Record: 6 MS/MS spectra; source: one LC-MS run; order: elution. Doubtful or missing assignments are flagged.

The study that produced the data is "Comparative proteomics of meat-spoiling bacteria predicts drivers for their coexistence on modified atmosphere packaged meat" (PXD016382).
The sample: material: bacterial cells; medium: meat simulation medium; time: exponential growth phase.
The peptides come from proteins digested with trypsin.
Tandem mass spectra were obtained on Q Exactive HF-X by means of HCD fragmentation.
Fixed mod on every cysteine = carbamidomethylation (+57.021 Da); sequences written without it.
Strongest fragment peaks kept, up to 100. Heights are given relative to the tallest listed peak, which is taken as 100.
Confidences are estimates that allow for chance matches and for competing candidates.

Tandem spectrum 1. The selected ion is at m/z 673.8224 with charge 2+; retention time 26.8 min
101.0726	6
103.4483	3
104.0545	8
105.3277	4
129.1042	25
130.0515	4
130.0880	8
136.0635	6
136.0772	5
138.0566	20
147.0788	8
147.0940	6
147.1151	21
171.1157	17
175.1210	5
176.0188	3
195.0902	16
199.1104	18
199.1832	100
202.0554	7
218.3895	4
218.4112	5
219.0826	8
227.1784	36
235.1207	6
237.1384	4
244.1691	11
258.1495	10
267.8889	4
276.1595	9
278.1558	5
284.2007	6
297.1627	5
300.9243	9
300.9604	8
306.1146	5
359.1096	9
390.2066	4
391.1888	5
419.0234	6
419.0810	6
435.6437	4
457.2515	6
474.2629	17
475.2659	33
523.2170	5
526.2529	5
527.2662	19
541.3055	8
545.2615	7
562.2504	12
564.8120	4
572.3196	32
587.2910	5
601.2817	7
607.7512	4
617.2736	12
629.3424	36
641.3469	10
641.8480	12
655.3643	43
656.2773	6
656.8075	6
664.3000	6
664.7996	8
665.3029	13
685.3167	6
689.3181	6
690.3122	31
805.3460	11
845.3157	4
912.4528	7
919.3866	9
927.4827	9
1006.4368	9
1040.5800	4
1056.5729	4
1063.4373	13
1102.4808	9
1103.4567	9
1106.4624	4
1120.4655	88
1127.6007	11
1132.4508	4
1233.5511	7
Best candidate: ILGGSNDGAGNN(deam)EK
Probability: 65%
Alternative assignments: ILGGSNDGAGN(deam)NEK 30%
The peaks do not settle the modification site.
Annotation (top candidate):
199.18: a2
1120.47: y12
227.18: b2
690.31: y7
129.10: y1-H2O
147.12: y1
665.30: prec-NH3++
1063.44: y11
617.27: y13++
562.25: y5
805.35: y8
258.15: y2-H2O
919.39: y9
276.16: y2
130.09: y1-NH3
1233.55: y13
284.20: b3
391.19: y3
523.22: y11-H2O++

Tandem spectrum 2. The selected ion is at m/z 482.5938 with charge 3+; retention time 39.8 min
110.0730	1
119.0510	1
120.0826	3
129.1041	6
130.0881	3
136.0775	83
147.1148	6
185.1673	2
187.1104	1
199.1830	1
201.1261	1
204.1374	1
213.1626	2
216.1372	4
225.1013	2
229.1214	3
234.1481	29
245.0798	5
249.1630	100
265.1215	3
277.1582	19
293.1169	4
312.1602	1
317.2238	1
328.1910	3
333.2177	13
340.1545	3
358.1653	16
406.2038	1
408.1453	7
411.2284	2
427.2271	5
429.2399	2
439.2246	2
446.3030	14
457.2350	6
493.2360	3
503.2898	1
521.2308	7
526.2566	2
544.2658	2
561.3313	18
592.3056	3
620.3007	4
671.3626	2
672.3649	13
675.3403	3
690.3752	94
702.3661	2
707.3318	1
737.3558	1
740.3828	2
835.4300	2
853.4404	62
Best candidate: VGHLTYVGDADLGK selected as M+1
Probability: 90%
PTMs: none; Taxon: Carnobacterium divergens
Annotation:
136.08: imm. Y
672.36: b6 isotope
129.10: a2
147.11: y1
675.34: y7
130.09: y1-NH3
671.36: b6
204.14: y2
110.07: imm. H
503.29: y5
317.22: y3
187.11: y2-NH3

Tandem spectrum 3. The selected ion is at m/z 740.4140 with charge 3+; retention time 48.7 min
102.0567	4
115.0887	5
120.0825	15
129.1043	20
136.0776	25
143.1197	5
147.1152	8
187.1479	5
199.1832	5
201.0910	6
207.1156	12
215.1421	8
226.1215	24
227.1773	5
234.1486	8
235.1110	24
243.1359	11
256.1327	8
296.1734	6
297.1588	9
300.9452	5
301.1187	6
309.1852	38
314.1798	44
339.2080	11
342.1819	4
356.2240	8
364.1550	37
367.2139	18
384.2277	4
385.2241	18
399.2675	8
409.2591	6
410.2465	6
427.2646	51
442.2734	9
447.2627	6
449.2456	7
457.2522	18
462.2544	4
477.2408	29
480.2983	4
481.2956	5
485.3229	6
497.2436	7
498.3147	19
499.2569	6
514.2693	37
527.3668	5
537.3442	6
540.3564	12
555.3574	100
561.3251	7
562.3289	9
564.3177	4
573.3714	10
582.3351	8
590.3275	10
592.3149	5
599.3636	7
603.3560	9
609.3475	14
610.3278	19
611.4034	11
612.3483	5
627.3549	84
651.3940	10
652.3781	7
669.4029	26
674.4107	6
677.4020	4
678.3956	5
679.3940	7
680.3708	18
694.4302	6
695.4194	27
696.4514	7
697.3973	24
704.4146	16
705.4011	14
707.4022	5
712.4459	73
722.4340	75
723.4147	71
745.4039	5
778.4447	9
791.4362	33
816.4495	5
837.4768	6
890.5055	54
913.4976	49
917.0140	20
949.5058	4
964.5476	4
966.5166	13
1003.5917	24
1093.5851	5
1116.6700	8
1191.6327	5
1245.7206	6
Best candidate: PNHIVLYEPQIPANTGNIAR selected as M+2
Probability: 80%
Annotation:
913.50: y9
136.08: imm. Y
457.25: y9++
966.52: b8
562.33: b5 isotope
561.33: b5
674.41: b6
837.48: b7
745.40: y7
816.45: y8
1191.63: b10
462.25: b4
949.51: b8-NH3
102.06: imm. E

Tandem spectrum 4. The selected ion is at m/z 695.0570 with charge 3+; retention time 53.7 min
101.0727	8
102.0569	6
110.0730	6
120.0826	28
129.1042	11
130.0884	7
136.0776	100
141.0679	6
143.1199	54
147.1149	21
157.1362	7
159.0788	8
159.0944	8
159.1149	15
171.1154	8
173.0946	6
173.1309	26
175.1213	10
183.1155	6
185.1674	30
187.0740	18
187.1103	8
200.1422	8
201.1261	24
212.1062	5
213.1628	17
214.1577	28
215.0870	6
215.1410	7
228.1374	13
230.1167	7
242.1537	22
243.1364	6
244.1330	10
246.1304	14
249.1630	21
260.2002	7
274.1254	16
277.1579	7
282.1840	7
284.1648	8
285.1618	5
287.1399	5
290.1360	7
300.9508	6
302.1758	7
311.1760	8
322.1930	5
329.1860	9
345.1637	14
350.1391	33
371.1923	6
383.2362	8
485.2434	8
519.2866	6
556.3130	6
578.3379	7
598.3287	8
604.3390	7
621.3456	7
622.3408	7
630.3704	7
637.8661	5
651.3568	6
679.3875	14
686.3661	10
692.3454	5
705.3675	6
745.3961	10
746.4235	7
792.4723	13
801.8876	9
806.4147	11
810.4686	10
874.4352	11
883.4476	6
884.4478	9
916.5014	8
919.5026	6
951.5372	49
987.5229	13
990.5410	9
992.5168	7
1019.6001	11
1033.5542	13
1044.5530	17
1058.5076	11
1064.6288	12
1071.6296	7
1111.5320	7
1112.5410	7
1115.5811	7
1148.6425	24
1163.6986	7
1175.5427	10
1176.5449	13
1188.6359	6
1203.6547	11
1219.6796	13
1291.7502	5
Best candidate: GEYLGATVQVIPHITNEIK selected as M+1
Probability: 99%
PTMs: none
Annotation:
136.08: imm. Y
951.54: y8
350.14: b3
242.15: int LGA
147.11: y1
187.07: b2
1064.63: y9
129.10: y1-H2O
810.47: y15++
329.19: int TVQ
311.18: int TVQ-H2O
159.08: a2
101.07: imm. Q
130.09: y1-NH3
260.20: y2
230.12: int GAT
604.34: y5
1163.70: y10
110.07: imm. H
102.06: imm. E
1291.75: y11
212.11: int GAT-H2O
637.87: y11-NH3++
692.35: int PHITNE

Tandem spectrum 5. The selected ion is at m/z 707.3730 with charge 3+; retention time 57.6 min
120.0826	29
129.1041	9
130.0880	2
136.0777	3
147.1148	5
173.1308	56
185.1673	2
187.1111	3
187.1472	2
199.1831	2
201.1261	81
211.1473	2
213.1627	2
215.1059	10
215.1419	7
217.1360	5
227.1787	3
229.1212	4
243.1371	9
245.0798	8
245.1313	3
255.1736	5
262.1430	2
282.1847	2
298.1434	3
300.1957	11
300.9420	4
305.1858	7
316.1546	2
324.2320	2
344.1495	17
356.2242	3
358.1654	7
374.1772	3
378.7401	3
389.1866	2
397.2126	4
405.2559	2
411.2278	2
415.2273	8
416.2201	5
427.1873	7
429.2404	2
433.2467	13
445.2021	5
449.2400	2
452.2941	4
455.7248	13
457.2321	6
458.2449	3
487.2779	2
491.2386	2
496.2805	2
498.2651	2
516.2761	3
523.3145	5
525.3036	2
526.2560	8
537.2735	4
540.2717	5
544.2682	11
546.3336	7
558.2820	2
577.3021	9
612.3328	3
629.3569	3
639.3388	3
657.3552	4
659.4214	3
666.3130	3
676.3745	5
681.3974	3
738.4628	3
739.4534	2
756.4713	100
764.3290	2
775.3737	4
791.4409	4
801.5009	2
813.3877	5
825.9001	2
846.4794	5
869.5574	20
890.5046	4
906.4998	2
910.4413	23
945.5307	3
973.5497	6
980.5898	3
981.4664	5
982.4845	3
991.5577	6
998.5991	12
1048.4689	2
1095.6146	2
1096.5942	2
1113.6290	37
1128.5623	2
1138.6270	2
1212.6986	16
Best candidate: KYIIGTDVTFAPFEFQDK selected as M+1
Probability: 99%
PTMs: none; Taxon: Carnobacterium divergens
Annotation:
120.08: imm. F
910.44: y7
455.72: y7++
129.10: y1-H2O
973.55: b9-H2O
991.56: b9
147.11: y1
813.39: y6
537.27: y4
791.44: b7
890.50: b8
666.31: y5
136.08: imm. Y
1138.63: b10
496.28: b9++
487.28: b9-H2O++
491.24: y8++
262.14: y2
405.26: b3
130.09: y1-NH3

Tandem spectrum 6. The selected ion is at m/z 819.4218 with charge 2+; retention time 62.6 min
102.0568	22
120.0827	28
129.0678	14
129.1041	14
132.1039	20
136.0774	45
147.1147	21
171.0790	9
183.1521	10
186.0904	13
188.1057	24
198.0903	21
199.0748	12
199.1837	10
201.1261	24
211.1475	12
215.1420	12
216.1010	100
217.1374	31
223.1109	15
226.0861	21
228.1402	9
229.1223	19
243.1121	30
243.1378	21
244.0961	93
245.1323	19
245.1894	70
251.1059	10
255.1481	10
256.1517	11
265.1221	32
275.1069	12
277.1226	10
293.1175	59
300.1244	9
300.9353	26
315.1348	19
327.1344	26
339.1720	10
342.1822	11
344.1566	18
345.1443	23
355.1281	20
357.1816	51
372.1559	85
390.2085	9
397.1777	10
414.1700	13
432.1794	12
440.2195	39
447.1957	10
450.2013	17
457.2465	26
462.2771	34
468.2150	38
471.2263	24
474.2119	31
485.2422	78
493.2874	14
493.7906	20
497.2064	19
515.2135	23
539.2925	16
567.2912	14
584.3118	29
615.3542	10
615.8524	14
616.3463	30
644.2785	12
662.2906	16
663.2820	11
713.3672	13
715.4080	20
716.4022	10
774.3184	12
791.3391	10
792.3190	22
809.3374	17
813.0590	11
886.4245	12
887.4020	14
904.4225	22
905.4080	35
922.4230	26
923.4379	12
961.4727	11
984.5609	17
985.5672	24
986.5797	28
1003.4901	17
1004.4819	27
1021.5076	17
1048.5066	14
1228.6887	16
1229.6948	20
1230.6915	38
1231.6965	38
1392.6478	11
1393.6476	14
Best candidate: NTESTFELVGANELI selected as M+1
Probability: 99%
PTMs: none; Taxon: Carnobacterium divergens
Annotation:
216.10: b2
372.16: int GANE
245.19: y2
357.18: int NEL
905.41: b8-NH3
243.11: int GAN
120.08: imm. F
327.13: b3-H2O
922.42: b8
188.11: a2
515.21: b5-H2O
345.14: b3
102.06: imm. E
904.42: b8-H2O
792.32: b7-NH3
198.09: b2-H2O
715.41: y7
132.10: y1
315.13: int ANE
809.34: b7
1003.49: b9-H2O
662.29: b6-H2O
1393.65: b13 isotope
414.17: b4-H2O
432.18: b4
199.07: b2-NH3
342.18: int VGAN
1392.65: b13
339.17: int NEL-H2O
791.34: b7-H2O
390.21: int FEL